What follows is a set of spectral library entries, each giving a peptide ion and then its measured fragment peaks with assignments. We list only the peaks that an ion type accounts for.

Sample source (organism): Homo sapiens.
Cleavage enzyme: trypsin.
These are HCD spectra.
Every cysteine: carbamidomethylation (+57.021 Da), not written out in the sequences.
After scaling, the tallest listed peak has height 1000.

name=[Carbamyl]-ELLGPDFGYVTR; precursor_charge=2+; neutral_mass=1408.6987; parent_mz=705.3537
258.144/115 "a(2)"
286.139/721 "b(2)"
399.222/112 "b(3)"
477.736/149 "y(8) 2+"
506.245/59 "y(9) 2+"
595.319/114 "y(5)"
742.386/267 "y(6)"
857.408/70 "y(7)"
954.464/482 "y(8)"
1011.486/1000 "y(9)"
1124.571/131 "y(10)"
END
ID confidence: 99%

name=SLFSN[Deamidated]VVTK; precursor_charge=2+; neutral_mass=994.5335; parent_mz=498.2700
120.081/436 "imm F"
129.102/87 "y(1)-H2O"
130.086/31 "y(1)-NH3"
147.113/58 "y(1)"
173.129/1000 "a(2)"
199.144/33 "internal VV"
201.123/220 "b(2)"
207.113/32 "internal FS-CO"
215.139/27 "y(4)-NH3 2+"
235.108/33 "internal FS"
248.161/136 "y(2)"
302.135/55 "internal SN[Deamidated]V"
347.229/72 "y(3)"
350.135/77 "internal FSN[Deamidated]"
401.203/34 "internal SN[Deamidated]VV"
446.298/50 "y(4)"
449.203/75 "internal FSN[Deamidated]V"
561.325/48 "y(5)"
648.357/144 "y(6)"
795.425/304 "y(7)"
END
ID confidence: 90%